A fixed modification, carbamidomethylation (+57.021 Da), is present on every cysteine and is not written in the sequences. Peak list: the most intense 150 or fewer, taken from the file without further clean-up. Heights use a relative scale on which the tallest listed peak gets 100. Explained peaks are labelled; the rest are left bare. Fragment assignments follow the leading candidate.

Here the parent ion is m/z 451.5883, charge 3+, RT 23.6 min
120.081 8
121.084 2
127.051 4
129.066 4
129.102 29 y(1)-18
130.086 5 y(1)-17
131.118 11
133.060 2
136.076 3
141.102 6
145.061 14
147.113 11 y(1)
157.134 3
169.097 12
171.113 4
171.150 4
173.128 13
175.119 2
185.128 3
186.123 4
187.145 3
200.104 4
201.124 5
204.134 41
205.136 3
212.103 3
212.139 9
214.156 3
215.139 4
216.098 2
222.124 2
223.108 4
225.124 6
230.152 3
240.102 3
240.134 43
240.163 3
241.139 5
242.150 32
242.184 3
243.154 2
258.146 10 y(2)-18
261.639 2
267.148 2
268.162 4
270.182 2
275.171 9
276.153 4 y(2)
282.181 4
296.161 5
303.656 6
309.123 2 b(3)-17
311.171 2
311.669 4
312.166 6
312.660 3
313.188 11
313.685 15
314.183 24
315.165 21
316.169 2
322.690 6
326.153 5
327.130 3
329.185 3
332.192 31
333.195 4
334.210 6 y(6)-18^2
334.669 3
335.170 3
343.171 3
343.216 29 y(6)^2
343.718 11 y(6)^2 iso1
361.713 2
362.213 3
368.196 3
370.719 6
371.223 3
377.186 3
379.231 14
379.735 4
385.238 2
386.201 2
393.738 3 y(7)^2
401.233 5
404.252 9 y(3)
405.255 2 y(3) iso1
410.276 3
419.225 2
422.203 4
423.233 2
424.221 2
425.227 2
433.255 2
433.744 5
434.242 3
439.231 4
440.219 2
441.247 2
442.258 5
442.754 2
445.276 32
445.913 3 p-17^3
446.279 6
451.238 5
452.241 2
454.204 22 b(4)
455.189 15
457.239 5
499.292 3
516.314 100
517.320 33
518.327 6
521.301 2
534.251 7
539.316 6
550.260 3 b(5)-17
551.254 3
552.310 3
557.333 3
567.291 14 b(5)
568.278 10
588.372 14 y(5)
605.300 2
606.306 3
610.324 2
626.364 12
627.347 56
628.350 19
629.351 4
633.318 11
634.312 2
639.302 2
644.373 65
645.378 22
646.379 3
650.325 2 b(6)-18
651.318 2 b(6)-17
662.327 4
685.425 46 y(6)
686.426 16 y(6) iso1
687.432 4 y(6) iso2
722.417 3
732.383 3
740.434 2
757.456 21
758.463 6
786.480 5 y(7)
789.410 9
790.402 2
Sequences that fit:
- NT[Dehydrated]QQLTPAIKEK (moderate)
Neutral mass: 1351.743 Da

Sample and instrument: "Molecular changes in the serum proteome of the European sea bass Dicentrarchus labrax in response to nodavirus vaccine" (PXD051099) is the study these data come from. The material is from Dicentrarchus labrax. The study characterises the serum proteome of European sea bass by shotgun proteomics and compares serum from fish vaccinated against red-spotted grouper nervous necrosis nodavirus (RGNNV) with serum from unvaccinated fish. Sample details: material: blood serum. Protein digestion was performed with trypsin. Which instrument? Orbitrap Exploris 480.